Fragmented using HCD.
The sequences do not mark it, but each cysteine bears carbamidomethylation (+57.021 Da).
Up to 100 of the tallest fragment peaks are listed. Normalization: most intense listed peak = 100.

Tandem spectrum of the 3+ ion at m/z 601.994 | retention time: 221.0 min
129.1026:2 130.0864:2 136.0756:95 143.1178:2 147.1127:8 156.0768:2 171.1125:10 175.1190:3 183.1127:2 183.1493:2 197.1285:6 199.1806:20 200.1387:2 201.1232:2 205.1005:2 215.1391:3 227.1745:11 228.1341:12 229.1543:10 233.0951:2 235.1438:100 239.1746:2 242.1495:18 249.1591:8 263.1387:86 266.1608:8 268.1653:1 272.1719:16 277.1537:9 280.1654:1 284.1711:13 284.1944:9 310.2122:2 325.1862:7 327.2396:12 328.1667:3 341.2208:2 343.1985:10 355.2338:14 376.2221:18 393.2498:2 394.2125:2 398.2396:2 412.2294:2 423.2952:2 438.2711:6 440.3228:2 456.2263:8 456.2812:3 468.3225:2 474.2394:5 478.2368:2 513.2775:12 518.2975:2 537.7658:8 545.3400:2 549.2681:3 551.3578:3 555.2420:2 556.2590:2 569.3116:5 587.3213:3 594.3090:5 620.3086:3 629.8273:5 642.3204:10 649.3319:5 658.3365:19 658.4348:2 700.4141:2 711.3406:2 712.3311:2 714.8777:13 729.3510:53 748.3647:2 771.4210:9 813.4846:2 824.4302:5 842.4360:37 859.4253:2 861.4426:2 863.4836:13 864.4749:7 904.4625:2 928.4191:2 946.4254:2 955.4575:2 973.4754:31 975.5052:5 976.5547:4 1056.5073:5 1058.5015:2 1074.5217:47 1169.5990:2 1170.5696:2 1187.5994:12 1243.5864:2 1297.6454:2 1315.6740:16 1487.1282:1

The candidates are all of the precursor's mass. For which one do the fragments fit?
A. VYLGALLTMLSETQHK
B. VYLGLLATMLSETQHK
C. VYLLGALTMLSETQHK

Answer: C, VYLLGALTMLSETQHK. A count of matched b and y ions gives 16 for A, 15 for B and 19 for C.

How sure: secure, 99%
What each peak is: 235.1438: a2; 136.0756: Imm-Y; 263.1387: b2; 729.3510: y6; 1074.5217: y9; 842.4360: y7; 973.4754: y8; 199.1806: int. LL-CO; 658.3365: y12²⁺; 376.2221: b3; 242.1495: int. LGA; 1315.6740: y12; 355.2338: int. LLGA; 714.8777: y13²⁺; 284.1711: y2; 1187.5994: y10; 513.2775: y4; 227.1745: int. LL; 171.1125: int. LG; 343.1985: int. GALT; 642.3204: y5; 284.1944: int. LLG; 277.1537: int. YL; 771.4210: y14²⁺; 537.7658: y9²⁺; 249.1591: int. YL-CO; 266.1608: y2-H2O; 147.1127: y1; 197.1285: int. LT-H2O; 629.8273: y11²⁺; 594.3090: y10²⁺; 824.4302: y7-H2O; 649.3319: y12-H2O²⁺; 1056.5073: y9-H2O; 215.1391: int. LT; 1297.6454: y12-H2O; 412.2294: y3; 711.3406: y6-H2O; 129.1026: y1-H2O; 1169.5990: y10-H2O; 143.1178: int. LG-CO; 233.0951: int. TM; 205.1005: int. TM-CO; 712.3311: y6-NH3; 201.1232: int. LS; 813.4846: b8-H2O; 478.2368: y8-H2O²⁺; 955.4575: y8-H2O; 183.1127: int. LS-H2O; 130.0864: y1-NH3